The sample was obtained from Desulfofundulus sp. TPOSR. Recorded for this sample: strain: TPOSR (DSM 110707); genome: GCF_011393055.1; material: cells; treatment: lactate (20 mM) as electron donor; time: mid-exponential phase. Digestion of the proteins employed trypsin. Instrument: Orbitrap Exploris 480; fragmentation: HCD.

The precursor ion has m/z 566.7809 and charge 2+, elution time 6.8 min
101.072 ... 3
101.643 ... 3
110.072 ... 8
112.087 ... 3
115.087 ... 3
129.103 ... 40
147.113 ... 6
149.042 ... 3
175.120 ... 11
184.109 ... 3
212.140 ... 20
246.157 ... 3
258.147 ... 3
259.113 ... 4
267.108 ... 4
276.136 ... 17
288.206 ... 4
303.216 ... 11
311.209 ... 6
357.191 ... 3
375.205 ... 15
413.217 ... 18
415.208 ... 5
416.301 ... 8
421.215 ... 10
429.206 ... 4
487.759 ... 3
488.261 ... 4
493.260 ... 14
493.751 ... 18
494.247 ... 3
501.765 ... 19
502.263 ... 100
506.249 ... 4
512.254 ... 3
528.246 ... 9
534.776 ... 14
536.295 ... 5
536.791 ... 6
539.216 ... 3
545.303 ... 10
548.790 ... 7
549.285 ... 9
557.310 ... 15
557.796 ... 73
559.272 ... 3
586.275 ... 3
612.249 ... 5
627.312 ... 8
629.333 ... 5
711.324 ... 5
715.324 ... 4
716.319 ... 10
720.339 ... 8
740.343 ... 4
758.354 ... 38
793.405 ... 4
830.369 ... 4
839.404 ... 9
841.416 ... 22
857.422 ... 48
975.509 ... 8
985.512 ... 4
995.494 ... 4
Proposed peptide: M[+15.9949]KVMVDHEK (0.99)
Mods: oxidation on M1
Calculated monoisotopic mass: 1131.5417 Da
Mass error: +4.9 ppm
Cleavages seen: 8 of 8
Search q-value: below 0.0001
From protein: Methyl-accepting chemotaxis protein (MCP) signalling domain-containing protein (SAMN02745219_00169, A0A1M6AJB6)
Position in protein: 1-9
Order not shown by the fragments: none
Fragment matches: imm(H) (110.072) | y1-H2O (129.103) | y1 (147.113) | b2-CH4SO (212.140) | y2-H2O (258.147) | b2-NH3 (259.113) | b2 (276.136) | b3-CH4SO (311.209) | b3-H2O (357.191) | b3 (375.205) | y3 (413.217) | b7^2+ (429.206) | y8^2+ (493.260) | b4 (506.249) | y4 (528.246) | y5 (627.312) | b6 (720.339) | y6-H2O (740.343) | y6 (758.354) | b7-CH4SO (793.405) | b7-H2O (839.404) | y7 (857.422) | y8 (985.512)